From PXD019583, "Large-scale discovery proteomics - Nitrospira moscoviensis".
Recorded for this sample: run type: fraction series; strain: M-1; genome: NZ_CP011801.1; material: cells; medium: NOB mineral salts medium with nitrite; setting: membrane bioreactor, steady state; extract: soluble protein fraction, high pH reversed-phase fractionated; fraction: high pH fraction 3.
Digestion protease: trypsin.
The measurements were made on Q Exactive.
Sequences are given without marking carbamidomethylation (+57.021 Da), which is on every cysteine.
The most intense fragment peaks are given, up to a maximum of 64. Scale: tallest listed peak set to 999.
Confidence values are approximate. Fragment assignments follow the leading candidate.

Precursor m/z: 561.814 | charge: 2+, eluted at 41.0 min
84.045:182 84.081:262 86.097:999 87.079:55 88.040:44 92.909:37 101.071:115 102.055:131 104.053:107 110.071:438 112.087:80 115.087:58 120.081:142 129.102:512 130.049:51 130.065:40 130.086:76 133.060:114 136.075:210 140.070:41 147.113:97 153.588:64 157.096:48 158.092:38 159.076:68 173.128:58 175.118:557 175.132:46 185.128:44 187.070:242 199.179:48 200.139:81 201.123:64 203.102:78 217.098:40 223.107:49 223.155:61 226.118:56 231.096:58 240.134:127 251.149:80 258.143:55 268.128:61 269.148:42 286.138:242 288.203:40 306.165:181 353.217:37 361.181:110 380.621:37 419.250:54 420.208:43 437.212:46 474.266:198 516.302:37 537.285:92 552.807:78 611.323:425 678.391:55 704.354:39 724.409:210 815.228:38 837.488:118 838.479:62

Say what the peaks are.
84.05: imm E-H2O | 86.10: imm L/I | 88.04: imm D | 102.06: a1 | 110.07: imm H | 112.09: imm R-NH3 | 129.10: int. GV-CO | 157.10: int. GV | 158.09: y1-NH3 | 159.08: a2 | 175.12: y1 | 185.13: int. LA | 187.07: b2 | 223.16: int. IH-CO | 251.15: int. IH | 258.14: a3 | 268.13: b3-H2O | 286.14: b3 | 306.17: y5++ | 361.18: y3 | 419.25: y7++ | 437.21: int. HLAD | 474.27: y4 | 552.81: parent-H2O++ | 611.32: y5 | 724.41: y6 | 837.49: y7

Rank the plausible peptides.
{"EGVLIHLADR": "99%"}

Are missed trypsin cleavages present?
No.

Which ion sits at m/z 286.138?
The ion observed at m/z 286.138 is b3. It represents the first 3 residues (EGV), charge 1+.

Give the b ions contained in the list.
b2 and b3.

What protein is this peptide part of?
Exopolyphosphatase (gppA, A0A0K2GAY6), residues 305 to 314.